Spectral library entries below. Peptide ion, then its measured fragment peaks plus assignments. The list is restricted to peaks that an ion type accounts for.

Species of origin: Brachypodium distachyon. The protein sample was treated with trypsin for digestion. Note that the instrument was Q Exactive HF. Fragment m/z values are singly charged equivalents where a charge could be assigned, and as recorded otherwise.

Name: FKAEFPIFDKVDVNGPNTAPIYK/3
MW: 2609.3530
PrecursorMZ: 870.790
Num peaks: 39
120.08 29 F immonium
129.10 100 y1-H2O
130.09 10 y1-NH3
136.08 9 Y immonium
147.11 19 y1
276.17 27 b2
292.16 3 y2-H2O
310.18 22 y2
329.19 3 b3-H2O
347.21 9 b3
348.16 3 int(AEF)
358.21 2 int(FPI)
374.20 5 int(PIY)
473.24 6 int(PIFD)
476.25 9 b4
520.31 45 y4
591.35 4 y5
595.32 4 a5
601.33 5 int(PIFDK)
605.31 3 b5-H2O
623.32 18 b5
692.39 4 y6
700.40 3 int(PIFDKV)
816.43 3 b7-NH3
833.45 5 b7
903.50 6 y8
960.52 19 y9
962.49 4 b8-H2O
980.51 3 b8
994.53 10 y18 2+
1068.06 4 y19 2+
1074.56 21 y10
1095.53 5 b9
1132.59 6 y20 2+
1173.62 5 y11
1288.66 11 y12
1387.72 5 y13
1777.89 5 y16
2335.18 21 y21
Certainty: 0.99

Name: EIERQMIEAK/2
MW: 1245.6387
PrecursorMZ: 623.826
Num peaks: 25
112.09 2 R-NH3 immonium
129.10 100 y1-H2O
130.09 32 y1-NH3
147.11 63 y1
200.14 12 y2-H2O
201.12 8 y2-NH3
215.14 16 a2
218.15 82 y2
243.14 8 b2
329.18 19 y3-H2O
347.19 9 y3
460.28 5 y4
528.28 5 b4
759.38 3 a6
769.36 5 b6-H2O
787.38 28 b6
872.47 4 a7
875.46 3 y7
882.45 6 b7-H2O
900.46 25 b7
987.50 3 y8-NH3
1001.51 10 a8
1011.48 8 b8-H2O
1029.50 68 b8
1100.53 22 b9
Certainty: 0.99

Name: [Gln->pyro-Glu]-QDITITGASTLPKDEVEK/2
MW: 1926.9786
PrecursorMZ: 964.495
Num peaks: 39
129.10 54 y1-H2O
130.09 11 y1-NH3
147.11 19 y1
183.15 3 int(LP-CO)
187.14 9 int(IT-CO)
211.15 5 int(LP)
215.14 15 int(IT)
216.10 6 int(GAS)
226.16 6 int(PK)
258.14 8 y2-H2O
276.16 9 y2
312.16 10 a3
316.19 8 int(TIT)
340.15 11 b3
341.18 16 int(PKD)
358.16 7 int(EVE)
375.22 7 y3
423.19 100 b4-H2O
441.20 98 b4
504.27 11 y4
536.27 63 b5-H2O
554.28 20 b5
569.29 13 int(PKDEV)
619.29 17 y5
637.32 11 b6-H2O
655.33 35 b6
694.34 19 b7-H2O
698.33 16 int(PKDEVE)
712.35 6 b7
783.39 13 b8
826.43 5 y7-H2O
844.44 97 y7
957.52 9 y8
1058.57 13 y9
1145.60 44 y10
1216.64 7 y11
1273.66 34 y12
1374.71 68 y13
1487.80 6 y14
Certainty: 0.99

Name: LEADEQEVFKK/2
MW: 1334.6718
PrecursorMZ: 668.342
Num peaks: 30
120.08 6 F immonium
129.10 60 y1-H2O
130.09 12 y1-NH3
147.11 20 y1
159.08 6 int(AD-CO)
187.07 6 int(AD)
215.14 79 a2
240.10 3 int(EQ-H2O)
243.13 66 b2
245.08 3 int(DE)
258.11 5 int(EQ)
275.21 15 y2
276.17 9 int(FK)
298.10 3 int(EAD-H2O)
314.17 6 b3
316.11 3 int(EAD)
357.18 4 int(QEV)
422.28 23 y3
429.20 4 b4
502.18 3 int(DEQE)
521.35 8 y4
761.41 5 y6-NH3
778.45 12 y6
889.48 7 y7-H2O
907.49 22 y7
1022.51 31 y8
1076.52 3 y9-NH3
1093.55 100 y9
1204.58 16 y10-H2O
1222.60 13 y10
Certainty: 0.99